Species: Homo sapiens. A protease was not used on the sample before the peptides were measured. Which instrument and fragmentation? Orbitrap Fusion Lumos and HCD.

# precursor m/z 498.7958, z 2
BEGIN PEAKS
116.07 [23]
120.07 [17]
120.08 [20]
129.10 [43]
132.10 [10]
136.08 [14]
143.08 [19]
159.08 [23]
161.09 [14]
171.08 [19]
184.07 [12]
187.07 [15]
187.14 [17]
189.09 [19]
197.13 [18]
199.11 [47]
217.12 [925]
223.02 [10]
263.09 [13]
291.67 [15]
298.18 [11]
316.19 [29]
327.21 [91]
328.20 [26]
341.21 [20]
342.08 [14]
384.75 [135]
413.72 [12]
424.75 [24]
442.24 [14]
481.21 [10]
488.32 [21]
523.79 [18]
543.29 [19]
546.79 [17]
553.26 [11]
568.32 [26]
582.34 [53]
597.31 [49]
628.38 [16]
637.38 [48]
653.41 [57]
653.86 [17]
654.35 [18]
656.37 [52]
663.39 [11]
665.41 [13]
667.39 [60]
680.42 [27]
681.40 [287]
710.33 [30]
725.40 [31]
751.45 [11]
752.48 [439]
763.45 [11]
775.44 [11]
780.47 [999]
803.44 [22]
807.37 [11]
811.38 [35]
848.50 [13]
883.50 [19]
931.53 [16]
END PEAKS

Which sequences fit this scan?
IPRNTVVPT, 0.99

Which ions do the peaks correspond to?
y(1): 120.07
y(2): 217.12
y(3): 316.19
y(8): 883.50
b(5): 582.34
b(5)++: 291.67
b(6): 681.40
b(6)++: 341.21
b(7): 780.47
y(2)-H2O: 199.11
y(3)-H2O: 298.18
b(6)-H2O: 663.39
b(7)-NH3: 763.45
a(6): 653.41
a(7): 752.48
int. VP: 197.13
int. PRNTV: 568.32
int. PRNTVV: 667.39

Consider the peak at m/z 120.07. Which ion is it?
m/z 120.07 is identified as y(1), representing the last residue (T), charge 1+.

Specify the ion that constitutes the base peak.
m/z 780.47, ion b(7), the first 7 residues (IPRNTVV), charge 1+.

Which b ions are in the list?
b5, b6 and b7.